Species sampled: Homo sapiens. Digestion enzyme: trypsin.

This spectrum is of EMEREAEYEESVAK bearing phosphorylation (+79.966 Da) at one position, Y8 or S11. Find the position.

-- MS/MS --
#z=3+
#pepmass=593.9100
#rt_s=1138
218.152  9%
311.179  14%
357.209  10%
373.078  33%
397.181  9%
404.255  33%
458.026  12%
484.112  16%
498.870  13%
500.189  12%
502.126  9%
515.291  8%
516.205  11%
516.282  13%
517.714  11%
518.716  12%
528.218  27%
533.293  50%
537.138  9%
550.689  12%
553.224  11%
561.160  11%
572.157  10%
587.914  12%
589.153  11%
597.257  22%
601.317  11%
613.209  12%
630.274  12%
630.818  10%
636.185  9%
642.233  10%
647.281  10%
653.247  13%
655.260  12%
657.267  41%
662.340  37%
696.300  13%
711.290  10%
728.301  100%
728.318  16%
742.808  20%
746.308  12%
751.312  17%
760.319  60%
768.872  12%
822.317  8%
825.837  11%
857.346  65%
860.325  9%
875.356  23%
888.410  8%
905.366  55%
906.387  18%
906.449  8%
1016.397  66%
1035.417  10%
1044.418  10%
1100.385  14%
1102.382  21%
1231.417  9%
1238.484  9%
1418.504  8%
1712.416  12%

The observation of y4 at 404.255, y5 at 533.293 and y6 at 662.340 is consistent with Y8 and inconsistent with S11. Answer: Y8 (EMEREAEY(ph)EESVAK).

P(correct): 99%
Matched peaks: 728.301 = b6-H2O | 1016.397 = y8-H2O | 857.346 = b7-H2O | 760.319 = y12(2+) | 905.366 = y7 | 533.293 = y5 | 657.267 = b5-H2O | 662.340 = y6 | 373.078 = EY(ph) internal | 404.255 = y4 | 528.218 = b4-H2O | 875.356 = b7 | 751.312 = y12-H2O(2+) | 484.112 = EY(ph)E-H2O internal | 1100.385 = b8-H2O | 746.308 = b6 | 550.689 = b8-H2O(2+) | 587.914 = p-H2O(3+) | 553.224 = y9(2+) | 589.153 = Y(ph)EES internal | 517.714 = y8(2+) | 825.837 = y13(2+) | 218.152 = y2 | 502.126 = EY(ph)E internal | 515.291 = y5-H2O